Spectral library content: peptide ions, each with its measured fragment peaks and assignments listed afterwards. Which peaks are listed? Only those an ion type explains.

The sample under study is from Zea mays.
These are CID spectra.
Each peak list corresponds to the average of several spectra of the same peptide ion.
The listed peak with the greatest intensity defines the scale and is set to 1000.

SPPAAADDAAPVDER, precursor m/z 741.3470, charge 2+
[282.140, 78] b3;[304.155, 151] y2;[353.177, 315] b4;[424.210, 385] b5;[477.237, 147] b6-H2O;[495.248, 346] b6;[501.220, 104] y4-NH3;[610.272, 159] b7;
[615.300, 751] y5;[649.295, 756] y13^2;[686.337, 291] y6;[697.820, 1000] y14^2;[725.298, 157] b8;[732.331, 311] precursor-H2O^2;[757.375, 369] y7;[796.336, 178] b9;
[867.373, 295] b10;[872.398, 325] y8;[987.422, 448] y9;[1058.459, 562] y10;[1129.495, 359] y11;[1178.521, 85] b13;[1200.540, 179] y12;[1297.587, 680] y13
Confidence in the match: confident, 99%